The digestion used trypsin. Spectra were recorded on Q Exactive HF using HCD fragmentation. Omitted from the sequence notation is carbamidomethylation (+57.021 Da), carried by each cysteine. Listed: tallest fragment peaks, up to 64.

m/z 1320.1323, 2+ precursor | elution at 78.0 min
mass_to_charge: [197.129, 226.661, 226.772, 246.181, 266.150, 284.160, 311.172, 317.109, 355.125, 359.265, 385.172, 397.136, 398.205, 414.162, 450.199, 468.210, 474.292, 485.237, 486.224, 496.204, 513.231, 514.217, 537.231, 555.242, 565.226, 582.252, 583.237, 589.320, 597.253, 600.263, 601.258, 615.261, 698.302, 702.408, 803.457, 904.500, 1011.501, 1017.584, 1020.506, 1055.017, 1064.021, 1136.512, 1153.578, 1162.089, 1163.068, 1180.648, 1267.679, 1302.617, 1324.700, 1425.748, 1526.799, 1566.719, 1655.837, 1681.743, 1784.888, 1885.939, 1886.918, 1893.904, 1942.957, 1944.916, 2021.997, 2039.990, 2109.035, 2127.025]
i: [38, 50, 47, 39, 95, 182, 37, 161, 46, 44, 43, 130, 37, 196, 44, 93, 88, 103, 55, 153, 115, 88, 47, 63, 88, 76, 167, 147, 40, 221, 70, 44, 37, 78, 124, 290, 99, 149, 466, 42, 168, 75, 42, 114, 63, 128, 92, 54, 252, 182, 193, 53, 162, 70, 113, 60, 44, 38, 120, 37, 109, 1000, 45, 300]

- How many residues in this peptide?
  Number of residues: 25.

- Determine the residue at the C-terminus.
  Lysine, symbol K.

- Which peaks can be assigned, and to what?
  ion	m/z
y2 +VK	246.181
y3 +L	359.265
y4 +D	474.292
y5 +D	589.320
y6 +I	702.408
y7 +T	803.457
y8 +T	904.500
y9 +I	1017.584
y10 +Y	1180.648
y11 +S	1267.679
y12 +G	1324.700
y13 +T	1425.748
y14 +T	1526.799
y15 +E	1655.837
y16 +E	1784.888
y17 +T	1885.939
y18 +G	1942.957
y19 +P	2039.990
y19++	1020.506
y20 +S	2127.025
y20++	1064.021
y22++ +PV	1162.089
b3 +SDN	317.109
b4 +P	414.162
b5 +V	513.231
b6 +S	600.263
y19-H2O	2021.997
y19-H2O++	1011.501
y20-H2O	2109.035
y20-H2O++	1055.017
y22-NH3++	1153.578
b4-NH3	397.136
b5-NH3	496.204
b6-H2O	582.252
b6-NH3	583.237
a5	485.237
PV internal	197.129
PVS-H2O internal	266.150
PVS internal	284.160
NPV internal	311.172
PGTE internal	385.172
NPVS internal	398.205
PGTEE internal	514.217
PGTEET internal	615.261

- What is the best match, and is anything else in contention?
  SDNPVSPGTEETTGSYITTIDDLVK (high)

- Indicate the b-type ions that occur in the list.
  b3, b4, b5 and b6.

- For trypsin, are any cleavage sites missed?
  No, none.

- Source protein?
  Putative lipoprotein (PBR_1569, D8DU09), residues 29 to 53.